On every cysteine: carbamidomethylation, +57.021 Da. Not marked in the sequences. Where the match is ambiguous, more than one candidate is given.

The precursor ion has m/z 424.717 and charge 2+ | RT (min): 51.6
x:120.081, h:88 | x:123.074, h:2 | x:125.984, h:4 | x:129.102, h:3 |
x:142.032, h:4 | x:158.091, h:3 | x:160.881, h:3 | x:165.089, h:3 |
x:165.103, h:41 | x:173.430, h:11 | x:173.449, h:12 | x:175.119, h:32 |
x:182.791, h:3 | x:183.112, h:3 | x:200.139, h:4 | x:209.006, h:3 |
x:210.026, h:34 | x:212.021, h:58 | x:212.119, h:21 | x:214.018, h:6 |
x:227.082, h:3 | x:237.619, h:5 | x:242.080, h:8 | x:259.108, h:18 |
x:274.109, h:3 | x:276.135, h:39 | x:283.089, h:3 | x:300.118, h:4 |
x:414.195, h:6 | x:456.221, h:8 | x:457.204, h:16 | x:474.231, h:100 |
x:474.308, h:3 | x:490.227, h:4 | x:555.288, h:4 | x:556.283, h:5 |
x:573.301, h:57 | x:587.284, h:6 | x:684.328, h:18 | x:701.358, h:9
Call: FQVPSDR
ID confidence: confident, 98%
Modified residues: none | Matched intensity: 61% | Bond coverage: 4 of 6 | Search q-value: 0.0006 | Protein match: Centrosomal protein of 72 kDa (Cep72, Q9D3R3) | Position in protein: 340-346 | Protein's organism: Mus musculus | Measured neutral mass: 847.419 Da | Residues whose order the peaks leave open: P4-D6
Annotation: 120.081 is imm(F) | 158.091 is y1-NH3 | 175.119 is y1 | 237.619 is y4 2+ | 259.108 is b2-NH3 | 276.135 is b2 | 300.118 is PSD internal | 456.221 is y4-H2O | 457.204 is y4-NH3 | 474.231 is y4 | 555.288 is y5-H2O | 573.301 is y5 | 684.328 is y6-NH3 | 701.358 is y6

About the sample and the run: The specimen is from Mus musculus. The sample: material: testis lysate; treatment: SLX/SLXL1 antibody immunoprecipitation. The peptides result from digestion with trypsin. Ion dissociation was performed by HCD.